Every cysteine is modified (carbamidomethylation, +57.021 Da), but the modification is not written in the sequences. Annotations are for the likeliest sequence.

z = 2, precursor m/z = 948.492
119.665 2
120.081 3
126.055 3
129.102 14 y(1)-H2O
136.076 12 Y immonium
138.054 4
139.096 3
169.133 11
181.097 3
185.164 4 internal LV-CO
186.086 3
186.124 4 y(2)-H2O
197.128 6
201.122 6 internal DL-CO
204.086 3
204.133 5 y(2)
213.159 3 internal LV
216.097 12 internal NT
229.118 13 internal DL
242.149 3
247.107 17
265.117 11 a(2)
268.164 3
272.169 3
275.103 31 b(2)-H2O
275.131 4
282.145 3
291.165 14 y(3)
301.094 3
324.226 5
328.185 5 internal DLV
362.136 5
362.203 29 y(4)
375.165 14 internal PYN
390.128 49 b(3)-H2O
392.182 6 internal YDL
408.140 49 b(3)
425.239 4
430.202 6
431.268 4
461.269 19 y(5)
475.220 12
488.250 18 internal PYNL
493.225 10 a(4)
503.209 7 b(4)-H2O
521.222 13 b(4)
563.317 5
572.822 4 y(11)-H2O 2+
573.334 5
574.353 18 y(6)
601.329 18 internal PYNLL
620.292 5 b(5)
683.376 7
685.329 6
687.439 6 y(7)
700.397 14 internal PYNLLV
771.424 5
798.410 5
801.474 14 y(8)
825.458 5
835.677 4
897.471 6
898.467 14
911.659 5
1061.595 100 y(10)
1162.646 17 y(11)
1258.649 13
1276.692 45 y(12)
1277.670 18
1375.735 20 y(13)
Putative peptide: EYDLVNTPYNLLVASGK (99%)
Mods: none | Molecular formula: C86H134N20O28 | Bond coverage: 12 of 16 | Neutral mass: 1894.969 Da | Residues the ladder does not order: E1-D3, P8-Y9, G16-K17

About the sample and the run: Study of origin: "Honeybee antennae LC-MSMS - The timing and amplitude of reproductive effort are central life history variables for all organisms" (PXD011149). The sample was taken from Apis mellifera. Protease used: trypsin. The instrument in this experiment was Q Exactive.